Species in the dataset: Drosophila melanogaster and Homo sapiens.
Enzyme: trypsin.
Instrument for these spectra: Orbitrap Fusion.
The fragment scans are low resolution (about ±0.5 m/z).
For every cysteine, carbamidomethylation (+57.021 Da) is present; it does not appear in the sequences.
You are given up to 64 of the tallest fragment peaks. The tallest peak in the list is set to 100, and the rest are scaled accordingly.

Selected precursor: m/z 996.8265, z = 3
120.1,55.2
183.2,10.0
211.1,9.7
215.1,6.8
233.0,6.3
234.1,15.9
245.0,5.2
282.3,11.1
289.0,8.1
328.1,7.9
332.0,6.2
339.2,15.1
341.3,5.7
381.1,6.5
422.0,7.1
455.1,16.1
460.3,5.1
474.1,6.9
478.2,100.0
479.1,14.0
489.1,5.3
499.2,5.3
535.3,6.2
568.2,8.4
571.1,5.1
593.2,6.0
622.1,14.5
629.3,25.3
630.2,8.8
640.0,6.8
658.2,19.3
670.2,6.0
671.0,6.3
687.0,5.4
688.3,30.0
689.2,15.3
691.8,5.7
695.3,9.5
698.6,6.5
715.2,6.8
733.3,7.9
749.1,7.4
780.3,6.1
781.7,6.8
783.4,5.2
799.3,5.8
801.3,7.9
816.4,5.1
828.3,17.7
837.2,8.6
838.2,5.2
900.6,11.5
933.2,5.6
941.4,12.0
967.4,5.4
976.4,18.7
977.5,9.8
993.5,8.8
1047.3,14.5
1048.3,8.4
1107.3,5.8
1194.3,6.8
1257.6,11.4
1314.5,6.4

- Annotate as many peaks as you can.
  120.1  imm F
211.1  b2
234.1  y2
381.1  y3
478.2  y4
479.1  y4 isotope
568.2  b5
629.3  y11²⁺
688.3  y6
689.2  y6 isotope
799.3  y7-NH3
828.3  b7
941.4  b8
976.4  y8
977.5  y8 isotope
1047.3  y9
1048.3  y9 isotope
1257.6  y11
1314.5  y12

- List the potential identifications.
  1. LPIEDPYLEDDGGFLGPLACQPIPFSK | 99%

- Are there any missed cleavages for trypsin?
  Missed cleavages: none.

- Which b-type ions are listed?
  b2, b5, b7 and b8.

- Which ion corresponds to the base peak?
  At m/z 478.2 the ion is y4, which denotes the last 4 residues (PFSK), charge 1+.